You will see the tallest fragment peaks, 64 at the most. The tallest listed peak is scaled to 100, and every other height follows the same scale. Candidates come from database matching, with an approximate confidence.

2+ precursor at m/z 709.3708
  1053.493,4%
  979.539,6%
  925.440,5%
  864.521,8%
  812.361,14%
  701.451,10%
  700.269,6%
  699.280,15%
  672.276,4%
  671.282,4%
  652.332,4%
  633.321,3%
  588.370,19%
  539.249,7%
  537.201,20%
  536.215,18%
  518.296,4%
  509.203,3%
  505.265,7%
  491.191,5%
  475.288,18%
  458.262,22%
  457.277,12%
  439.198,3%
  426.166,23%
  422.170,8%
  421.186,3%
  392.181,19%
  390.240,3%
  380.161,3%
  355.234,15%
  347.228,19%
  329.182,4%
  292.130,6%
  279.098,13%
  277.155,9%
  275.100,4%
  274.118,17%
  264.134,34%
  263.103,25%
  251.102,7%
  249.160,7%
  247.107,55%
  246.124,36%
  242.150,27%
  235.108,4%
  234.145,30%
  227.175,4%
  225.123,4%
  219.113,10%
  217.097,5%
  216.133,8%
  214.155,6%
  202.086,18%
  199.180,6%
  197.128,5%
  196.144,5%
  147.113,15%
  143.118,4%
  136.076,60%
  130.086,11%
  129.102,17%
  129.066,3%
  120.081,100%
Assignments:
* 120.081 = Imm-F
* 129.102 = y1-H2O
* 130.086 = y1-NH3
* 136.076 = Imm-Y
* 147.113 = y1
* 199.180 = int(LI-CO)
* 214.155 = int(IQ-CO)
* 216.133 = y2-H2O
* 227.175 = int(LI)
* 234.145 = y2
* 235.108 = int(FD-CO)
* 242.150 = int(IQ)
* 249.160 = int(YL-CO)
* 251.102 = int(DY-CO)
* 263.103 = int(FD)
* 264.134 = a2
* 274.118 = b2-H2O
* 275.100 = b2-NH3
* 277.155 = int(YL)
* 279.098 = int(DY)
* 292.130 = b2
* 329.182 = int(QLS)
* 347.228 = y3
* 355.234 = int(LIQ)
* 390.240 = int(YLI)
* 392.181 = int(DYL)
* 421.186 = b3-H2O
* 422.170 = b3-NH3
* 426.166 = int(YFD)
* 439.198 = b3
* 457.277 = y4-H2O
* 458.262 = y4-NH3
* 475.288 = y4
* 505.265 = int(DYLI)
* 518.296 = int(YLIQ)
* 536.215 = b4-H2O
* 537.201 = b4-NH3
* 539.249 = int(FDYL)
* 588.370 = y5
* 699.280 = b5-H2O
* 700.269 = b5-NH3
* 701.451 = y6
* 812.361 = b6-H2O
* 864.521 = y7
* 925.440 = b7-H2O
* 979.539 = y8
* 1053.493 = b8-H2O
Rank 1: QYFDYLIQLSK - confident, 99%
Formula: C68H100N14O19 | Theoretical neutral mass: 1416.7289 Da | Mass error: -1.3 ppm | Backbone bonds with an ion: 9 of 10 | Species: Proteus mirabilis | Order taken from the database: Q1-Y2

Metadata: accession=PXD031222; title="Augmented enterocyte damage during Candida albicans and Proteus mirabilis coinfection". The study covers Candida albicans and Proteus mirabilis HI4320. Protease used: trypsin. What were the spectra measured on? Q Exactive HF.